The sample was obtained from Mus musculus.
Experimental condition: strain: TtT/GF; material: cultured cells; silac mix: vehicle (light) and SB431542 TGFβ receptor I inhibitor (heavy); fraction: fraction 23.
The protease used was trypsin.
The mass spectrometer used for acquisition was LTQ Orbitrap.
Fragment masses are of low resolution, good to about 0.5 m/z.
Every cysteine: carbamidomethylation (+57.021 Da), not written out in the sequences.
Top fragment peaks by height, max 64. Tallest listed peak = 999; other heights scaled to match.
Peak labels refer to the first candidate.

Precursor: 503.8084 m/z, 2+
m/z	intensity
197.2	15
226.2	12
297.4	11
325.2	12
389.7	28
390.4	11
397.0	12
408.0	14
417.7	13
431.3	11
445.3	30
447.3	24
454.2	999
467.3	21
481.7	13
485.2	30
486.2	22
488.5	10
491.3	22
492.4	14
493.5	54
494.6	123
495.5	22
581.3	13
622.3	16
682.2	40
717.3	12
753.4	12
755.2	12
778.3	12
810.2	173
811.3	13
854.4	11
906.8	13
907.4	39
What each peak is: y6 = 682.2 | y8 +GA = 810.2 | y9 +P = 907.4 | y9^2 = 454.2 | y9-H2O^2 = 445.3 | p-H2O^2 = 494.6 | y8 13C = 811.3
Potential peptides: {"VPGATMLLAK[+6.0201]": "99%"}
Modifications: a heavy SILAC label on K10; Calculated monoisotopic mass: 1005.5988 Da; Error: +3.4 ppm; From protein: Methylmalonate-semialdehyde/malonate-semialdehyde dehydrogenase [acylating], mitochondrial (Aldh6a1, Q9EQ20); Residues: 214-223; Taxon: Mus musculus; Order not fixed by the main ion series: G3-A4, T5-K10